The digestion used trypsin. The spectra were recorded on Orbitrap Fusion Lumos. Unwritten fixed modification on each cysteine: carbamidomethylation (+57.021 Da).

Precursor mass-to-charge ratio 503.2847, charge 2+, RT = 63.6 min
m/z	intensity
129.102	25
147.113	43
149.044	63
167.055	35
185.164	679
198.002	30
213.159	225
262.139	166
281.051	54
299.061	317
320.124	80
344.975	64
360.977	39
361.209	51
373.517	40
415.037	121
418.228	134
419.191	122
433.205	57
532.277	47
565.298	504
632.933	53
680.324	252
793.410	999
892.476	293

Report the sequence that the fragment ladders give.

Since the precursor at m/z 503.2847 has charge 2+, its neutral mass is 1004.555 Da.

In the y series, reading runs from the C-terminus and begins at water plus a proton (19.018):
y1 147.113: +128.095 = K
y2 262.139: +115.026 = D
y3 361.209: +99.070 = V
y4 418.228: +57.019 = G
y5 565.298: +147.070 = F
y6 680.324: +115.026 = D
y7 793.410: +113.086 = L/I
y8 892.476: +99.066 = V
How far from the last y ion to MH+? 113.09 = L/I

Sequence matched: IVIDFGVDK (theoretical mass 1004.554 Da). The mass differences alone cannot distinguish L from I.

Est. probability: 99%
Interpreted peaks:
129.102 → y1-H2O+
147.113 → y1+
185.164 → a2+
213.159 → b2+
262.139 → y2+
320.124 → int. DFG
361.209 → y3+
418.228 → y4+
419.191 → int. DFGV
433.205 → int. IDFG
565.298 → y5+
680.324 → y6+
793.410 → y7+
892.476 → y8+